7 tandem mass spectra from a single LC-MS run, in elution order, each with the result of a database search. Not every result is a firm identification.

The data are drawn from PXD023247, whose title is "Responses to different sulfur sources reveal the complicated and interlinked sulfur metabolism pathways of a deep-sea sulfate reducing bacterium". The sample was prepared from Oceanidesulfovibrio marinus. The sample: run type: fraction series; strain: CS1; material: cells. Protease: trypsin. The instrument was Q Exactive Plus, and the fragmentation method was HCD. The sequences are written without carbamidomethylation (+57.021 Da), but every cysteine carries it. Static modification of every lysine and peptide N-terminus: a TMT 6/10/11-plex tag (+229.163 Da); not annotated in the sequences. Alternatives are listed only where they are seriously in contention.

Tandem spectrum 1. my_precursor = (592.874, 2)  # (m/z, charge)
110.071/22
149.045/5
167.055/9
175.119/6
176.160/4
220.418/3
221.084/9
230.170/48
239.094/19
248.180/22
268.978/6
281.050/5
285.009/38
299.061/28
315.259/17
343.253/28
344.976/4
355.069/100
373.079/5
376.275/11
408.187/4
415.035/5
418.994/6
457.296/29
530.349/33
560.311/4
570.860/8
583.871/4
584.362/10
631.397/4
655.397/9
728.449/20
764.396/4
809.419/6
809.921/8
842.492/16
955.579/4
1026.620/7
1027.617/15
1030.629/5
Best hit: INPTPGK
Confidence in the match: very strong, 99%
Modified residues: only the fixed ones | Elemental formula: C48[13C]8H95N11[15N]2O14 | Neutral mass: 1183.733 Da
Fragment matches: y1 376.275, y3 530.349, y4 631.397, y5 728.449, y6 842.492, b1 343.253, b2 457.296, b4 655.397, a1 315.259, precursor-H2O++ 583.871, precursor-NH3++ 584.362, whole tag 230.170

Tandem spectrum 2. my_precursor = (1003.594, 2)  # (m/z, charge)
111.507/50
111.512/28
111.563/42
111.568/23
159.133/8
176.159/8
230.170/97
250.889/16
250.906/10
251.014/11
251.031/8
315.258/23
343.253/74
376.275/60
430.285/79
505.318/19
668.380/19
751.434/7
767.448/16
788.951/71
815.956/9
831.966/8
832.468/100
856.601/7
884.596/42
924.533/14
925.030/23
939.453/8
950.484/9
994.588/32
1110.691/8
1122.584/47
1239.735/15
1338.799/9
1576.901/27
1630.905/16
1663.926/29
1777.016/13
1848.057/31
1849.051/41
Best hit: ISPKPEEVYEK
Confidence in the match: very strong, 99%
Modified residues: only the fixed ones | Elemental formula: C84[13C]12H155N16[15N]3O26 | Neutral mass: 2005.173 Da
Fragment matches: y1 376.275, y2 505.318, y3 668.380, y4 767.448, y7 1122.584, y9 1576.901, y9++ 788.951, y10 1663.926, y10++ 832.468, b1 343.253, b2 430.285, b4 884.596, b6 1110.691, b7 1239.735, b8 1338.799, b9++ 751.434, b10 1630.905, b10++ 815.956, a1 315.258, a4 856.601, precursor-H2O++ 994.588, whole tag 230.170

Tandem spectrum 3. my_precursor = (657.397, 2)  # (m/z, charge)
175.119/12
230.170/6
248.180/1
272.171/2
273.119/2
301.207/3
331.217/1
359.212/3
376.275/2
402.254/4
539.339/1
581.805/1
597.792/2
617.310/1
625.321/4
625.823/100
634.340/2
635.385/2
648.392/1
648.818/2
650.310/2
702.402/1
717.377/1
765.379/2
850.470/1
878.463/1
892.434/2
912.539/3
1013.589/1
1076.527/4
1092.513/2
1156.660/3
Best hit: ATPLYYK
Confidence in the match: strong, 90%
Modified residues: only the fixed ones | Elemental formula: C58[13C]8H102N10[15N]2O15 | Neutral mass: 1312.779 Da
Fragment matches: y1 376.275, y2 539.339, y3 702.402, y5 912.539, y6 1013.589, b1 301.207, b2 402.254, precursor-H2O++ 648.392, whole tag 230.170

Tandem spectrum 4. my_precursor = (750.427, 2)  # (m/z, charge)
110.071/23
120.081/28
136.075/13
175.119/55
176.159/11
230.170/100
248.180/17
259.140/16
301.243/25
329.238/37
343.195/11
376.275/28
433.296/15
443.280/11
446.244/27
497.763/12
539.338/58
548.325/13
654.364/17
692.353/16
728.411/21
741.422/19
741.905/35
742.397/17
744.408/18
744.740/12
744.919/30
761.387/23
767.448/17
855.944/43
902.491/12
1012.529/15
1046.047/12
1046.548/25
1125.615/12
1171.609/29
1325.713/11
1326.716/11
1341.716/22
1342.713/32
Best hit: VNTYGTFLVTR
Confidence in the match: very strong, 99%
Modified residues: only the fixed ones | Elemental formula: C66[13C]4H111N16[15N]O19 | Protein match: SDR family oxidoreductase (DQK91_05295, A0A6P1ZL74) | Neutral mass: 1498.839 Da
Fragment matches: y1 175.119, y10 1171.609, b1 329.238, b2 443.280, b7 1012.529, b8 1125.615, y2-NH3 259.140, a1 301.243, precursor-H2O++ 741.422, precursor-NH3++ 741.905, immonium F 120.081, immonium Y 136.075, whole tag 230.170

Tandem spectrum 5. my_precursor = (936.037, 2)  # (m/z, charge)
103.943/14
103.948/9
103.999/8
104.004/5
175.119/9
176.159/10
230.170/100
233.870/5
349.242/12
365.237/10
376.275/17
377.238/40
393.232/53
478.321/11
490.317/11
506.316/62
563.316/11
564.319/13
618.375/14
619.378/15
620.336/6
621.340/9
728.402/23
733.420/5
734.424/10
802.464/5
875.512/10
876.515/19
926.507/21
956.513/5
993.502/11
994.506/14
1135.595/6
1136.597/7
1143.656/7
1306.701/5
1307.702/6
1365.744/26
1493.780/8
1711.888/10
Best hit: YLPQAIVEPGNLTAR
Confidence in the match: strong, 90%
Modified residues: only the fixed ones | Elemental formula: C82[13C]4H140N21[15N]O24 | Protein match: Alcohol dehydrogenase (DQK91_04400, A0A6P1ZLB7) | Neutral mass: 1870.059 Da
Fragment matches: y1 175.119, y7 728.402, y9 956.513, y13 1365.744, b1 393.232, b2 506.316, b5 802.464, b8 1143.656, a1 365.237, a2 478.321, whole tag 230.170

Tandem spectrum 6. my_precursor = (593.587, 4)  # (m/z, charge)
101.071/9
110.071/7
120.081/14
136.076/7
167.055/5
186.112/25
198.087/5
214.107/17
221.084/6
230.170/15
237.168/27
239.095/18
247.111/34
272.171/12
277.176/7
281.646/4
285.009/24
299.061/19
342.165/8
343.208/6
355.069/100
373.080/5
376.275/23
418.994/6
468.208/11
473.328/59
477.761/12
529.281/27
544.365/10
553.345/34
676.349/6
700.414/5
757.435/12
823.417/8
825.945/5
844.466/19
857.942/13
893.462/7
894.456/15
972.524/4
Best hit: M[Oxidation]NAILFLAHTDGQGALPK
Confidence in the match: weak, 60%
Neutral mass: 2370.319 Da
Fragment matches: y1 376.275, y2 473.328, y2++ 237.168, b14++ 857.942, b15++ 893.462, immonium Q 101.071, immonium H 110.071, immonium F 120.081, whole tag 230.170

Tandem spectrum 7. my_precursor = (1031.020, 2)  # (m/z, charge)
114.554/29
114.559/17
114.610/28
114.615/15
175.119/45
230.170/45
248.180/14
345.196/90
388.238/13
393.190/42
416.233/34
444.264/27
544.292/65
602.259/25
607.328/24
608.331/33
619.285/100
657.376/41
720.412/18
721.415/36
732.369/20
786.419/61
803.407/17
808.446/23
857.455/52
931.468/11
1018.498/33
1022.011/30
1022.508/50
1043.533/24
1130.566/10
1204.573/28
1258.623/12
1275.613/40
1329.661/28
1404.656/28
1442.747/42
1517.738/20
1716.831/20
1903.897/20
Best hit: DAQLEAWSQALPESMR
Confidence in the match: very strong, 99%
Modified residues: only the fixed ones | Elemental formula: C86[13C]4H142N23[15N]O29S | Protein match: Spore protein YkvP/CgeB glycosyl transferase-like domain-containing protein (DQK91_06600, A0A6P1ZIG8) | Neutral mass: 2060.025 Da
Fragment matches: y1 175.119, y3 393.190, y5 619.285, y6 732.369, y7 803.407, y8 931.468, y9 1018.498, y10 1204.573, y11 1275.613, y12 1404.656, y13 1517.738, y15 1716.831, b1 345.196, b2 416.233, b3 544.292, b4 657.376, b5 786.419, b6 857.455, b7 1043.533, b8 1130.566, b9 1258.623, b10 1329.661, b11 1442.747, y5-NH3 602.259, a2 388.238, precursor-H2O++ 1022.011, precursor-NH3++ 1022.508, whole tag 230.170